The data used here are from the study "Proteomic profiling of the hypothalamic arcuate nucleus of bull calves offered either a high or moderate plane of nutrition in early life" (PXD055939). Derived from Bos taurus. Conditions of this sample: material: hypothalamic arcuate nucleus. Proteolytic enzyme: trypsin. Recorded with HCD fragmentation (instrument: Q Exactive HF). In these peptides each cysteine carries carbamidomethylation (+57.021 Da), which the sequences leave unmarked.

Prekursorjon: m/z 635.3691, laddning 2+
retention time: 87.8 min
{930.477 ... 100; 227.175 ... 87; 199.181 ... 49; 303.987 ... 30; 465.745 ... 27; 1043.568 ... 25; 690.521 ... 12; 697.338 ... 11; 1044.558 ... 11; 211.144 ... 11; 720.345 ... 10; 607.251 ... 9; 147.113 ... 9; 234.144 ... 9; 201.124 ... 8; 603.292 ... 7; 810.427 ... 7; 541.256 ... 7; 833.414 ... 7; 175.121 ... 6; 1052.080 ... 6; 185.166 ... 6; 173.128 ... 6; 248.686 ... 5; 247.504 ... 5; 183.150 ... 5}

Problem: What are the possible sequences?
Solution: IIIPLIEEDSK
Chance of being right: 0.99

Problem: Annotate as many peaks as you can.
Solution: 147.11 = y1, 183.15 = int(IP-CO), 199.18 = a2, 211.14 = int(IP), 227.18 = b2, 234.14 = y2, 465.75 = y8++, 607.25 = y5, 697.34 = int(PLIEED), 720.35 = y6, 833.41 = y7, 930.48 = y8, 1043.57 = y9

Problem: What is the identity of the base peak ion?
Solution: The annotation at m/z 930.477 is y8, which stands for the last 8 residues (PLIEEDSK), charge 1+.

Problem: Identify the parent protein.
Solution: Dual specificity calcium/calmodulin-dependent 3',5'-cyclic nucleotide phosphodiesterase 1A (PDE1A, P14100), residues 439 to 449.

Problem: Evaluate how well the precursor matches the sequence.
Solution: From the calculated m/z, 635.3687, an error of +0.7 ppm follows.